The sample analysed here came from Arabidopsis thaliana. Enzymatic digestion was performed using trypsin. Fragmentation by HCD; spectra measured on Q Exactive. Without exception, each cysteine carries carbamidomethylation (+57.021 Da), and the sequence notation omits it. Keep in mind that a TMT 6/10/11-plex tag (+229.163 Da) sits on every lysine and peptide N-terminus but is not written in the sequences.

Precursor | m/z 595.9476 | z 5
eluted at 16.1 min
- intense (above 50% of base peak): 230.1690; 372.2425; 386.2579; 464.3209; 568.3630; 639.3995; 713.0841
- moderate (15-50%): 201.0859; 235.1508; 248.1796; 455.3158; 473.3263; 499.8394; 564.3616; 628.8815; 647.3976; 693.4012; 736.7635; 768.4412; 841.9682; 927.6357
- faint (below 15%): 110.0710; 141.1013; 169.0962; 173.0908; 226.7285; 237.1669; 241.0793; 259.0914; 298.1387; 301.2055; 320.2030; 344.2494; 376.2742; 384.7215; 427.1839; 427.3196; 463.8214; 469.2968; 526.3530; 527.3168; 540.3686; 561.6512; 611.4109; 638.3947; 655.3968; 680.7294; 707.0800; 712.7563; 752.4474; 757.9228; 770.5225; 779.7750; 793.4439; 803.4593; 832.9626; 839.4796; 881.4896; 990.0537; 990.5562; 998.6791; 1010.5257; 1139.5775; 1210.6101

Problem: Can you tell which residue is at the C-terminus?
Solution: K, that is, lysine.

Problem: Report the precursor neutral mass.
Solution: 2974.702 Da. Working: subtract the proton mass 1.00728 from the m/z, then multiply by 5.

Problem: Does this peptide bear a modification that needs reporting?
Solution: No reportable modification.

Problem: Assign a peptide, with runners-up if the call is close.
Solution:
* AAPVAEAPKPAEEEEAPKPK	0.99

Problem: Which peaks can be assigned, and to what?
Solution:
ion	m/z
internal AP-CO	141.1013
internal AP	169.0962
internal AE-CO	173.0908
internal AE	201.0859
cleaved tag	230.1690
y2++	237.1669
internal EE-H2O	241.0793
internal EE	259.0914
internal EAP	298.1387
b1	301.2055
a2	344.2494
b2	372.2425
y1	376.2742
internal PAEE	427.1839
y2-H2O	455.3158
y4++	464.3209
b3	469.2968
y2	473.3263
y5++	499.8394
internal APK	526.3530
a4	540.3686
y11+++	561.6512
y6++	564.3616
b4	568.3630
a5	611.4109
y7++	628.8815
b9-H2O++	638.3947
b5	639.3995
b9++	647.3976
internal EAPK	655.3968
y12+++	680.7294
y8++	693.4012
y13+++	713.0841
y14+++	736.7635
internal PKPAE	752.4474
y9++	757.9228
b6	768.4412
y15+++	779.7750
y10++	793.4439
y16+++	803.4593
y11-H2O++	832.9626
b7	839.4796
y11++	841.9682
internal PKPAEE	881.4896
y4	927.6357
y5	998.6791

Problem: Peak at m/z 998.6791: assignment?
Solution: Ion y5 is the peak at m/z 998.6791: the last 5 residues (APKPK), charge 1+.